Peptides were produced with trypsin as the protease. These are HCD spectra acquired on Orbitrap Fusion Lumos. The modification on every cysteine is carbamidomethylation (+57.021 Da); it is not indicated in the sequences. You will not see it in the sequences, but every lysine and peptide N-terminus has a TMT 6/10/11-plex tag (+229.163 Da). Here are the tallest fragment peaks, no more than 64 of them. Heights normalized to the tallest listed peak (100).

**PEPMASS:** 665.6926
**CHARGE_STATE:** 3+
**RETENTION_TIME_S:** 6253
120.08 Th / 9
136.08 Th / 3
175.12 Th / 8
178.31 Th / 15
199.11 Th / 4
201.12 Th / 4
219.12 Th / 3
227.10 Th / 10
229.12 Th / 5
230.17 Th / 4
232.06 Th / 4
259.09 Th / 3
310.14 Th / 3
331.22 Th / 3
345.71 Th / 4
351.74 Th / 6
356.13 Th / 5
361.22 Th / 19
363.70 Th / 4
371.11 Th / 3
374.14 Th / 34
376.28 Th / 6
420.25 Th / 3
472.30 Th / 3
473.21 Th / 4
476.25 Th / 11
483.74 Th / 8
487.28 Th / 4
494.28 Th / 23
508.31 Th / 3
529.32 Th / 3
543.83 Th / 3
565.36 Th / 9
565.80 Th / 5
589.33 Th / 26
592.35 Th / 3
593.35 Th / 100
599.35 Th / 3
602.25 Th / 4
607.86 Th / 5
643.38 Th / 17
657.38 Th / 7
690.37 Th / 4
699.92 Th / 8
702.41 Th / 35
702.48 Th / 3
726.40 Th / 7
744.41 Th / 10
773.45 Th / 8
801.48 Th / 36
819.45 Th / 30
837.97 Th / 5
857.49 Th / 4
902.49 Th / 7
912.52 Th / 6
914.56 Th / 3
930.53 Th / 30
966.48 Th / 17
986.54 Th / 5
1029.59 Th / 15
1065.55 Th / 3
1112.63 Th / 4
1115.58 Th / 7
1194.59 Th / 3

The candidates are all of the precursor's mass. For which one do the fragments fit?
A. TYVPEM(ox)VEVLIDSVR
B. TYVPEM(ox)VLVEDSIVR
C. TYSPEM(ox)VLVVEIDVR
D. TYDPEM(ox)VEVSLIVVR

Candidate A, TYVPEM(ox)VEVLIDSVR. Matches (b and y ions) = 15 for A, 10 for B, 3 for C and 4 for D.

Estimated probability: 99%
Fragment matches:
136.08	Imm-Y
175.12	y1+
199.11	int(PE-CO)
201.12	int(VE-CO)
227.10	int(PE)
229.12	int(VE)
230.17	intact tag
331.22	b1+
356.13	int(PEM(ox)-H2O)
361.22	y3+
374.14	int(PEM(ox))
473.21	int(VPEM(ox))
476.25	y4+
494.28	b2+
565.36	a3+
589.33	y5+
593.35	b3+
602.25	int(PEM(ox)VE)
702.41	y6+
801.48	y7+
819.45	b5+
902.49	b6-CH4SO+
912.52	y8-H2O+
930.53	y8+
966.48	b6+
1029.59	y9+
1065.55	b7+
1112.63	y10-CH4SO+
1194.59	b8+